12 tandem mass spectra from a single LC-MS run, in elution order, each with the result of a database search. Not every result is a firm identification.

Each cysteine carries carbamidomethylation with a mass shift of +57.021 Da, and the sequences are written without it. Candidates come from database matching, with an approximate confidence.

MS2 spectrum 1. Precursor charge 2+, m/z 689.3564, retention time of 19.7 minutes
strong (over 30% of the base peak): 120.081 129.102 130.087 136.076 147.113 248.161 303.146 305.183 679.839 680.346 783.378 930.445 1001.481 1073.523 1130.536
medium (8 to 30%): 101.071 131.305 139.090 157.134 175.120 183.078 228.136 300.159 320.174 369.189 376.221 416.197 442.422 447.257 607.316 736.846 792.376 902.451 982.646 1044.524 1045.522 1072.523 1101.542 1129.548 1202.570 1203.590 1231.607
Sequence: YRQTYAFAAGTK picked at isotope +1, 99%
Monoisotopic mass: 1375.6884 Da; Protein match: Butyryl-CoA:acetate CoA-transferase (ANACAC_01149, B0MC58); Stretches of unproven order: Q3-A6
Peak annotations:
| m/z | ion |
|---|---|
| 101.071 | imm Q |
| 120.081 | imm F |
| 129.102 | y_1-H2O |
| 130.087 | y_1-NH3 |
| 136.076 | imm Y |
| 147.113 | y_1 |
| 248.161 | y_2 |
| 303.146 | b_2-NH3 |
| 305.183 | y_3 |
| 320.174 | b_2 |
| 376.221 | y_4 |
| 447.257 | y_5 |
| 607.316 | y_11++ |
| 679.839 | prec-H2O++ |
| 680.346 | prec-NH3++ |
| 783.378 | b_6 |
| 902.451 | a_7 |
| 930.445 | b_7 |
| 1001.481 | b_8 |
| 1044.524 | a_9 |
| 1045.522 | a_9 isotope |
| 1072.523 | b_9 |
| 1073.523 | b_9 isotope |
| 1101.542 | a_10 |
| 1129.548 | b_10 |

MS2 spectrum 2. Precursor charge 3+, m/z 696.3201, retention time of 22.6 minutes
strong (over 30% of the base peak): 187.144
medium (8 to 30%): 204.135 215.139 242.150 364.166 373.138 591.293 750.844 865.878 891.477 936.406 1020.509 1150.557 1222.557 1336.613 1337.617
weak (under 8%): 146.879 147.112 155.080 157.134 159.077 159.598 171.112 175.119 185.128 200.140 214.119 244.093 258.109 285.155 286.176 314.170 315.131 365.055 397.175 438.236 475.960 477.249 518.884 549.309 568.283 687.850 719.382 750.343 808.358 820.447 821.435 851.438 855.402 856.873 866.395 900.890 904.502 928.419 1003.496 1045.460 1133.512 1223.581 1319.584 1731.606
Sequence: TIAADDYNSDEATKNLCGK picked at isotope +1, 99%
Monoisotopic mass: 2084.9321 Da; Protein match: Prepilin-type cleavage/methylation N-terminal domain protein (ANACAC_01298, B0MCK7); Stretches of unproven order: T1-I2, A4-Y7
Peak annotations:
| m/z | ion |
|---|---|
| 147.112 | y_1 |
| 157.134 | int(IA-CO) |
| 185.128 | int(IA) |
| 187.144 | a_2 |
| 204.135 | y_2 |
| 215.139 | b_2 |
| 258.109 | int(AAD) |
| 286.176 | b_3 |
| 364.166 | y_3 |
| 373.138 | int(AADD) |
| 477.249 | y_4 |
| 568.283 | y_10++ |
| 591.293 | y_5 |
| 719.382 | y_6 |
| 750.343 | b_7 |
| 820.447 | y_7 |
| 856.873 | y_15-NH3++ |
| 891.477 | y_8 |
| 900.890 | y_16++ |
| 936.406 | y_17++ |
| 1003.496 | y_9-NH3 |
| 1020.509 | y_9 |
| 1222.557 | y_11 |
| 1319.584 | y_12-NH3 |
| 1336.613 | y_12 |
| 1337.617 | y_12 isotope |

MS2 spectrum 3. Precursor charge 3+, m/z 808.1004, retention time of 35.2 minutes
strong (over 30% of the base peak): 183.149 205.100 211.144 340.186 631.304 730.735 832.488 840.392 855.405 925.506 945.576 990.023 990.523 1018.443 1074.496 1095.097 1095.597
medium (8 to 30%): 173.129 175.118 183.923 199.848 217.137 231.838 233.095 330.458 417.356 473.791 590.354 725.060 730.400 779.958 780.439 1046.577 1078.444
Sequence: TMPIEYQSNADLIINKDTVKK picked at isotope +1, 90%
Monoisotopic mass: 2420.2621 Da; Protein match: ABC transporter substrate binding protein (ANACAC_00294, B0M9S1); Stretches of unproven order: T1-M2, Y6-Q7, S8-I13, N15-K16, D17-K21
Peak annotations:
| m/z | ion |
|---|---|
| 205.100 | a_2 |
| 233.095 | b_2 |
| 340.186 | int(PIE) |
| 590.354 | y_5 |
| 730.400 | y_19+++ |
| 730.735 | y_19+++ isotope |
| 779.958 | y_14++ |
| 832.488 | y_7 |
| 925.506 | y_16++ |
| 945.576 | y_8 |
| 990.023 | y_17++ |
| 990.523 | y_17++ isotope |
| 1046.577 | y_18++ |
| 1095.097 | y_19++ |
| 1095.597 | y_19++ isotope |

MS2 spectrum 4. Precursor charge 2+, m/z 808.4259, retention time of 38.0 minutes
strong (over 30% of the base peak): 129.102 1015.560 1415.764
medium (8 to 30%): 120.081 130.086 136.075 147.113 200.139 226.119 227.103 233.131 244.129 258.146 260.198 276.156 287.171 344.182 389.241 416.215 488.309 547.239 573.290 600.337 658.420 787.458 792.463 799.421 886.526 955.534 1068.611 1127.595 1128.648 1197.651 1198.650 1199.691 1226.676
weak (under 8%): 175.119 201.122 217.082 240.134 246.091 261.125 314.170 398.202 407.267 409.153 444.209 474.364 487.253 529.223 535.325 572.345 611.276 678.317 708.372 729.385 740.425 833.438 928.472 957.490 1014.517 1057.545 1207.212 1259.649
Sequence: SSDKEIYASVQFLK picked at isotope +1, 99%
Monoisotopic mass: 1613.8301 Da; Protein match: ABC transporter, solute-binding protein (ANACAC_00440, B0MA66); Stretches of unproven order: S1-K4, A8-V10
Peak annotations:
| m/z | ion |
|---|---|
| 120.081 | imm F |
| 129.102 | y_1-H2O |
| 130.086 | y_1-NH3 |
| 136.075 | imm Y |
| 147.113 | y_1 |
| 240.134 | int(ASV-H2O) |
| 258.146 | int(ASV) |
| 260.198 | y_2 |
| 407.267 | y_3 |
| 529.223 | b_5-H2O |
| 535.325 | y_4 |
| 547.239 | b_5 |
| 792.463 | y_7 |
| 799.421 | prec-NH3++ |
| 955.534 | y_8 |
| 1068.611 | y_9 |
| 1197.651 | y_10 |
| 1198.650 | y_10 isotope |

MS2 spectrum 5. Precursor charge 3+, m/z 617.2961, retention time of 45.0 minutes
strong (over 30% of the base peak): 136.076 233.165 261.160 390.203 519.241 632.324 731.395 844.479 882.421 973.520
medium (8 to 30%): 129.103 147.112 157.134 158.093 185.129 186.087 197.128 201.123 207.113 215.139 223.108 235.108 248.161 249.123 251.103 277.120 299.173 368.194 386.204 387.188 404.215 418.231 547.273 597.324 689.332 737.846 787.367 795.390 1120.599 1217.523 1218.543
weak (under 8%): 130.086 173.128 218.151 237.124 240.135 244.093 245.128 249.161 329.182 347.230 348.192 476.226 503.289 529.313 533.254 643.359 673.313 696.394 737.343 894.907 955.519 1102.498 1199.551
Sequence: NAISFVDGYSYIDQEK picked at isotope +1, 99%
Monoisotopic mass: 1847.8578 Da; Protein match: 4Fe-4S binding domain protein (ANACAC_03651, B0MJ46); Stretches of unproven order: N1-A2, F5-D7, G8-Y9, Q14-E15
Peak annotations:
| m/z | ion |
|---|---|
| 129.103 | y_1-H2O |
| 130.086 | y_1-NH3 |
| 136.076 | imm Y |
| 147.112 | y_1 |
| 158.093 | a_2 |
| 186.087 | b_2 |
| 299.173 | b_3 |
| 348.192 | int(ISF) |
| 368.194 | b_4-H2O |
| 386.204 | b_4 |
| 387.188 | y_3-NH3 |
| 404.215 | y_3 |
| 519.241 | y_4 |
| 632.324 | y_5 |
| 787.367 | b_8-NH3 |
| 795.390 | y_6 |
| 882.421 | y_7 |
| 1102.498 | y_9 |
| 1199.551 | b_11-H2O |

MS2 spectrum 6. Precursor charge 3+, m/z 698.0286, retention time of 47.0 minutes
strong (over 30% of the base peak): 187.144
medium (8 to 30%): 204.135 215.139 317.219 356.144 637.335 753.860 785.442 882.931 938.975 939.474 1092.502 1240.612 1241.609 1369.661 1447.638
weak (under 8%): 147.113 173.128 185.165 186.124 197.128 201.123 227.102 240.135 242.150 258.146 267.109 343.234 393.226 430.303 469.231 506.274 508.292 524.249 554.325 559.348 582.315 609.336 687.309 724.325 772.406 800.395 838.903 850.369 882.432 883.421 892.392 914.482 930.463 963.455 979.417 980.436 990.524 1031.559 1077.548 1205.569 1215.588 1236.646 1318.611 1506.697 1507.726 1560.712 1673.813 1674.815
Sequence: TILSGIHEYYEPEELIGK picked at isotope +1, 99%
Monoisotopic mass: 2090.0572 Da; Protein match: Lysine--tRNA ligase (lysS, B0M9C2); Stretches of unproven order: T1-I2, G5-I6, P12-E13
Peak annotations:
| m/z | ion |
|---|---|
| 147.113 | y_1 |
| 173.128 | int(LS-CO) |
| 186.124 | y_2-H2O |
| 187.144 | a_2 |
| 197.128 | b_2-H2O |
| 201.123 | int(LS) |
| 204.135 | y_2 |
| 215.139 | b_2 |
| 227.102 | int(EP) |
| 240.135 | int(LSG-H2O) |
| 258.146 | int(LSG) |
| 267.109 | int(HE) |
| 317.219 | y_3 |
| 356.144 | int(EPE) |
| 393.226 | y_7++ |
| 430.303 | y_4 |
| 469.231 | int(PEEL) |
| 559.348 | y_5 |
| 582.315 | int(PEELI) |
| 753.860 | y_12++ |
| 785.442 | y_7 |
| 838.903 | y_14++ |
| 882.432 | y_15++ |
| 882.931 | y_15++ isotope |
| 914.482 | y_8 |
| 930.463 | y_16-NH3++ |
| 938.975 | y_16++ |
| 939.474 | y_16++ isotope |
| 1077.548 | y_9 |
| 1240.612 | y_10 |
| 1241.609 | y_10 isotope |
| 1369.661 | y_11 |
| 1506.697 | y_12 |

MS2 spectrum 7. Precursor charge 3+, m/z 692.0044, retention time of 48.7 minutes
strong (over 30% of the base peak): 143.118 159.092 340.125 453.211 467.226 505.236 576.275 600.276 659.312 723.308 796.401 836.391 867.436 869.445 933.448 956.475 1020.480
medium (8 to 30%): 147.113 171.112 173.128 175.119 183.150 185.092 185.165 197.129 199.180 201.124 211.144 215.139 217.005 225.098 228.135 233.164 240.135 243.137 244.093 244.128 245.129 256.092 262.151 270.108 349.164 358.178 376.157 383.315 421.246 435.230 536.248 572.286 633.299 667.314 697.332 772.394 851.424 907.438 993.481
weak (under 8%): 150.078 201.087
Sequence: SHDIFPVAWSPLM(ox)AGGESR picked at isotope +1, 99%
Monoisotopic mass: 2071.9786 Da; Protein match: Oxidoreductase, aldo/keto reductase family protein (ANACAC_03167, B0MGT0); Stretches of unproven order: G15-E17
Peak annotations:
| m/z | ion |
|---|---|
| 143.118 | int(VA-CO) |
| 159.092 | imm W |
| 171.112 | int(VA) |
| 175.119 | y_1 |
| 183.150 | int(PL-CO) |
| 185.092 | int(SP) |
| 197.129 | int(PV) |
| 211.144 | int(PL) |
| 225.098 | b_2 |
| 244.093 | int(GGE) |
| 245.129 | y_2-NH3 |
| 262.151 | y_2 |
| 340.125 | b_3 |
| 349.164 | b_6++ |
| 358.178 | int(PLM(ox)) |
| 435.230 | y_9-CH4SO++ |
| 453.211 | b_4 |
| 467.226 | y_9++ |
| 505.236 | y_5 |
| 572.286 | a_5 |
| 576.275 | y_6 |
| 600.276 | b_5 |
| 659.312 | y_7-CH4SO |
| 697.332 | b_6 |
| 723.308 | y_7 |
| 772.394 | y_8-CH4SO |
| 796.401 | b_7 |
| 836.391 | y_8 |
| 867.436 | b_8 |
| 869.445 | y_9-CH4SO |
| 933.448 | y_9 |
| 956.475 | y_10-CH4SO |
| 993.481 | y_18++ |
| 1020.480 | y_10 |

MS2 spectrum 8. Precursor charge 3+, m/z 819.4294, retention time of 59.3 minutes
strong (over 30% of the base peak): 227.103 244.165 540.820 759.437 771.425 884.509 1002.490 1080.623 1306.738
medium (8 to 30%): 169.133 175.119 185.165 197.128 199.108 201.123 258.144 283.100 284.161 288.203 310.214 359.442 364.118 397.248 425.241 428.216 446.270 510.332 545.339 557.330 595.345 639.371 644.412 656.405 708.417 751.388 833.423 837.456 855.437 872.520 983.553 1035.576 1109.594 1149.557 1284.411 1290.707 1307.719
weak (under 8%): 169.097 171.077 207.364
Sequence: SPVILESM(ox)EFPEPVIDVAIEPK picked at isotope +1, 99%
Monoisotopic mass: 2454.2604 Da; Protein match: Elongation factor G (fusA, B0MHE9); Stretches of unproven order: S1-V3, S7-E9, P11-E12, P13-V14, A18-E20, P21-K22
Peak annotations:
| m/z | ion |
|---|---|
| 169.133 | int(PV-CO) |
| 197.128 | int(PV) |
| 199.108 | int(PE-CO) |
| 227.103 | int(PE) |
| 244.165 | y_2 |
| 284.161 | b_3 |
| 310.214 | int(PVI) |
| 364.118 | int(ESM(ox)) |
| 397.248 | b_4 |
| 425.241 | int(PVID) |
| 510.332 | b_5 |
| 540.820 | y_10++ |
| 557.330 | y_5 |
| 595.345 | int(PVIDVA) |
| 639.371 | b_6 |
| 656.405 | y_6 |
| 771.425 | y_7 |
| 855.437 | b_8-H2O |
| 884.509 | y_8 |
| 1002.490 | b_9 |
| 1080.623 | y_10 |
| 1149.557 | b_10 |
| 1306.738 | y_12 |

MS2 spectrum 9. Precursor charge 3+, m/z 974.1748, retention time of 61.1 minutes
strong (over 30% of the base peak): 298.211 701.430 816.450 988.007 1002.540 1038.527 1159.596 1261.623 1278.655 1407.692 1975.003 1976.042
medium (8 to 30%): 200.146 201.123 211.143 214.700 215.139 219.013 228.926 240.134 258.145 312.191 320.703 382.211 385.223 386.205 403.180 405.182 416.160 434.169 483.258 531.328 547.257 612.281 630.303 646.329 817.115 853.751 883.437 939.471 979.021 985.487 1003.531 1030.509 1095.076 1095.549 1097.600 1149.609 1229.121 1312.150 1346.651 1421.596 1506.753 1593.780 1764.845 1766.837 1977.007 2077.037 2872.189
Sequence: VVVTGM(ox)GAITPIGNSVEEFWDGIKQQK picked at isotope +1, 99%
Monoisotopic mass: 2918.4848 Da; Protein match: 3-oxoacyl-[acyl-carrier-protein] synthase 2 (fabF, B0MI42); Stretches of unproven order: T4-A8, G13-N14, G22-I23, K24-K27
Peak annotations:
| m/z | ion |
|---|---|
| 201.123 | int(VT) |
| 211.143 | int(PI) |
| 215.139 | int(IT) |
| 258.145 | y_2-NH3 |
| 298.211 | b_3 |
| 312.191 | int(ITP) |
| 382.211 | int(PIGN) |
| 385.223 | y_3-H2O |
| 386.205 | y_3-NH3 |
| 405.182 | int(VTGM(ox)) |
| 531.328 | y_4 |
| 701.430 | y_6 |
| 816.450 | y_7 |
| 939.471 | y_16++ |
| 988.007 | y_17++ |
| 1002.540 | y_8 |
| 1038.527 | y_18++ |
| 1095.076 | y_19++ |
| 1149.609 | y_9 |
| 1261.623 | y_10-NH3 |
| 1278.655 | y_10 |
| 1407.692 | y_11 |
| 1506.753 | y_12 |
| 1593.780 | y_13 |
| 1764.845 | y_15 |
| 1975.003 | y_17 |

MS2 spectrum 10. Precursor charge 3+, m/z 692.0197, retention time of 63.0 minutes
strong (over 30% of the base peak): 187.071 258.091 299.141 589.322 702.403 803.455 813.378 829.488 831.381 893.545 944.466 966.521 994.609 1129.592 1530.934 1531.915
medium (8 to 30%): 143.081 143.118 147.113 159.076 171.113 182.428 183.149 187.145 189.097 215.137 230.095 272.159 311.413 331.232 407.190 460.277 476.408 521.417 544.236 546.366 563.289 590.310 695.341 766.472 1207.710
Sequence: NKEGDISSIYYTIEELAK picked at isotope +1, 99%
Monoisotopic mass: 2072.0314 Da; Protein match: Methylenetetrahydrofolate reductase (metF, B0MEJ6); Stretches of unproven order: N1-D5, I6-S8, L16-A17
Peak annotations:
| m/z | ion |
|---|---|
| 147.113 | y_1 |
| 159.076 | int(EG-CO) |
| 187.071 | int(EG) |
| 187.145 | int(TI-CO) |
| 215.137 | int(TI) |
| 331.232 | y_3 |
| 407.190 | b_8-H2O++ |
| 460.277 | y_4 |
| 544.236 | b_5 |
| 589.322 | y_5 |
| 702.403 | y_6 |
| 803.455 | y_7 |
| 813.378 | b_8-H2O |
| 831.381 | b_8 |
| 944.466 | b_9 |
| 966.521 | y_8 |
| 1129.592 | y_9 |

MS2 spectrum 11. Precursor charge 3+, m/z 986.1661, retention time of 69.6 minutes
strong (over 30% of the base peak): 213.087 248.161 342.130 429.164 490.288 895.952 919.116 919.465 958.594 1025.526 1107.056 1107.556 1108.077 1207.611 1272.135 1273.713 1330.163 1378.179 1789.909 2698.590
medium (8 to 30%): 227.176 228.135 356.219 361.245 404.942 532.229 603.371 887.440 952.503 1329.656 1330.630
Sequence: ISPDESLYFINCN(deam)KDEALELLELTK picked at isotope +1, 50% / ISPDESLYFIN(deam)CNKDEALELLELTK picked at isotope +1, 40%
Protein match: Nitrite/sulfite reductase ferredoxin domain protein (ANACAC_01736, B0MDU3)
Peak annotations, taking the likeliest candidate:
| m/z | ion |
|---|---|
| 213.087 | int(PD) |
| 227.176 | int(LL) |
| 228.135 | int(IN) |
| 248.161 | y_2 |
| 342.130 | int(PDE) |
| 356.219 | int(LEL) |
| 361.245 | y_3 |
| 429.164 | int(SPDE) |
| 490.288 | y_4 |
| 603.371 | y_5 |
| 887.440 | y_15-NH3++ |
| 895.952 | y_15++ |
| 919.116 | y_23+++ |
| 952.503 | y_16++ |
| 958.594 | y_8 |
| 1107.556 | y_18++ |
| 1207.611 | y_20++ |
| 1272.135 | y_21++ |
| 1273.713 | y_11 |
| 1329.656 | y_22++ |
| 1330.163 | y_22++ isotope |
| 1378.179 | y_23++ |

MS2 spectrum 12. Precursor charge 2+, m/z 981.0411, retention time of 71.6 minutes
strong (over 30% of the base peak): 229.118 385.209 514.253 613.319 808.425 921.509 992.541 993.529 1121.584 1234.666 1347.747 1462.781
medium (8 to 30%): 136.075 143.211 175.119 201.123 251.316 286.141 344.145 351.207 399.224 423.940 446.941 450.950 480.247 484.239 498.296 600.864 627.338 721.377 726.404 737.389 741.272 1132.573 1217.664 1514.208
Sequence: VGIDLDLLEAIAKEEGFK picked at isotope +1, 99%
Monoisotopic mass: 1959.0565 Da; Protein match: ABC transporter, substrate-binding protein, family 3 (ANACAC_00234, B0M9L5); Stretches of unproven order: V1-D4, K13-E14, G16-K18
Peak annotations:
| m/z | ion |
|---|---|
| 201.123 | int(ID-CO) |
| 229.118 | int(ID) |
| 286.141 | int(GID) |
| 344.145 | int(DLD) |
| 351.207 | y_3 |
| 385.209 | b_4 |
| 399.224 | int(GIDL) |
| 480.247 | y_4 |
| 498.296 | b_5 |
| 613.319 | b_6 |
| 726.404 | b_7 |
| 737.389 | y_6 |
| 808.425 | y_7 |
| 921.509 | y_8 |
| 992.541 | y_9 |
| 1121.584 | y_10 |
| 1217.664 | y_11-NH3 |
| 1234.666 | y_11 |
| 1347.747 | y_12 |
| 1462.781 | y_13 |

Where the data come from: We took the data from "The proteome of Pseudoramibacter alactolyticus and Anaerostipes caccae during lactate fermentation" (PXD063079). Organisms in this study: Anaerostipes caccae and Pseudoramibacter alactolyticus. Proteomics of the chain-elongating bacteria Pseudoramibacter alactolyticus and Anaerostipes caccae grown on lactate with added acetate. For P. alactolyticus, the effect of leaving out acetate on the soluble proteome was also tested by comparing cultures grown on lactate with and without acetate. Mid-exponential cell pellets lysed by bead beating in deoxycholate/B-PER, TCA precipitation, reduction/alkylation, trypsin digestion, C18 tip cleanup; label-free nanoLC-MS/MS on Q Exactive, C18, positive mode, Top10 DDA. Recorded for this sample: material: cells; time: mid-exponential phase. Digestion enzyme: trypsin. Tandem mass spectra were obtained on Q Exactive by means of HCD fragmentation.